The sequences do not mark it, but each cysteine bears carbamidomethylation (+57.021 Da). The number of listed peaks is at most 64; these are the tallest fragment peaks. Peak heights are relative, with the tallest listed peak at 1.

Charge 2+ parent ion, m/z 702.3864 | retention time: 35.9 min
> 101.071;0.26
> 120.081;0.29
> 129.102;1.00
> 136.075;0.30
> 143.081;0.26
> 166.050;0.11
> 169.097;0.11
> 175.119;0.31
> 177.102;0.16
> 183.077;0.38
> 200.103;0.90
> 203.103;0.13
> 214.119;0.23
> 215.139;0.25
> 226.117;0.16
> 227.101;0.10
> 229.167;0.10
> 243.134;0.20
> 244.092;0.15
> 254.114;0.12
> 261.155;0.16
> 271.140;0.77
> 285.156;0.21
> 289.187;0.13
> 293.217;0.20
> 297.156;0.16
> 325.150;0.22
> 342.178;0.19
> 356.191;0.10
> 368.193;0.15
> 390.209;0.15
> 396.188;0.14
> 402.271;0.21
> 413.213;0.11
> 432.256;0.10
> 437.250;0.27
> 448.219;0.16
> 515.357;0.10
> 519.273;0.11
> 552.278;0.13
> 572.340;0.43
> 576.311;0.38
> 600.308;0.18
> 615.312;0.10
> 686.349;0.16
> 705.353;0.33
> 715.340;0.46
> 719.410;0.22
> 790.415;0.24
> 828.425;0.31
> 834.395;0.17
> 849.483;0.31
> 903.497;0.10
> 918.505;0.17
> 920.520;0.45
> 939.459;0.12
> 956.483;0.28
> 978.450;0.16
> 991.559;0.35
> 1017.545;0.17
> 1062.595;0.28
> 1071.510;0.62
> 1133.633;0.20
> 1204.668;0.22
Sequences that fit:
1) AQAAAAAGNYLLAAK	0.99
Calculated mass: 1402.7569 Da | Precursor error: +1.0 ppm | Share of listed intensity explained: 47% | Backbone bonds with an ion: 9 of 14 | Measured neutral mass: 1402.758 Da
Peaks accounted for:
immonium Q 101.071
y1-H2O 129.102
immonium Y 136.075
b2-NH3 183.077
b2 200.103
AAA internal 214.119
b3-NH3 254.114
b3 271.140
AAAA internal 285.156
y3 289.187
b4-NH3 325.150
b4 342.178
b5-NH3 396.188
y4 402.271
b5 413.213
GNYL internal 448.219
y5 515.357
y8 849.483
y9-NH3 903.497
y9 920.520
y10 991.559
y11 1062.595
y12 1133.633
y13 1204.668

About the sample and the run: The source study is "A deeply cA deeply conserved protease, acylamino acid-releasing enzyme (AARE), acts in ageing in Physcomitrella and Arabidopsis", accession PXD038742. Protonema extracts; anti-GFP (GFP-Trap) immunoprecipitation of Citrine-tagged AARE; SDS-PAGE band excision or on-bead trypsin digestion, C18 StageTips; nanoLC-MS/MS on Orbitrap Q Exactive Plus; Mascot and MaxQuant label-free quantification. Experimental condition: organism: Physcomitrella patens. The peptides result from digestion with trypsin.